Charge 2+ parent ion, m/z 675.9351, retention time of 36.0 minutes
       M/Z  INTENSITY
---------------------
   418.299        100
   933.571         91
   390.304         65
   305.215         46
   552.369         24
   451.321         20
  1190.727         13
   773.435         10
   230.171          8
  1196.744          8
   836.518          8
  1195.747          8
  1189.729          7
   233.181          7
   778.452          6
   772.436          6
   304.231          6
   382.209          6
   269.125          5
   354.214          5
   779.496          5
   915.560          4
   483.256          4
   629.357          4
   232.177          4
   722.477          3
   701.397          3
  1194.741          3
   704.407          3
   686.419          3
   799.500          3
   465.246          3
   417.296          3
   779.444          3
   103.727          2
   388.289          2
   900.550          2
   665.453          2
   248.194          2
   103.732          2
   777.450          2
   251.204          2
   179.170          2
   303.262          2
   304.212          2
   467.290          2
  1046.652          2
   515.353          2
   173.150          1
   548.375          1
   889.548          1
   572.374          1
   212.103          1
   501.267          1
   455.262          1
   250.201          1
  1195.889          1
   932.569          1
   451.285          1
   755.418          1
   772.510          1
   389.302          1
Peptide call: [TMTpro]-IPGGGITK[TMTpro] (confident)
Elemental formula: C49[13C]14H109N11[15N]4O16; Error: +2.1 ppm; Intensity explained: 73%; Bonds covered: 7 of 7; Species: Homo sapiens; Precursor neutral mass: 1349.856 Da; Order not shown by the fragments: none
Peak labels:
internal PGG 212.10
internal PGGG 269.13
cleaved tag 305.22
internal PGGGI 382.21
a1 390.30
b1 418.30
y1 451.32
y7++ 467.29
internal PGGGIT 483.26
b2 515.35
y2 552.37
b3 572.37
y3 665.45
b5 686.42
y4 722.48
y5 779.50
b6 799.50
y6 836.52
b7 900.55
y7-H2O 915.56
y7 933.57

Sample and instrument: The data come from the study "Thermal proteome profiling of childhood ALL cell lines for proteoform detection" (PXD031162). The origin of the sample is Homo sapiens. Conditions of this sample: material: cells; health: childhood B cell precursor acute lymphoblastic leukemia; extract: soluble protein after heat treatment; fraction: 56. The digestion used trypsin. Fragmentation: HCD; instrument: Q Exactive HF.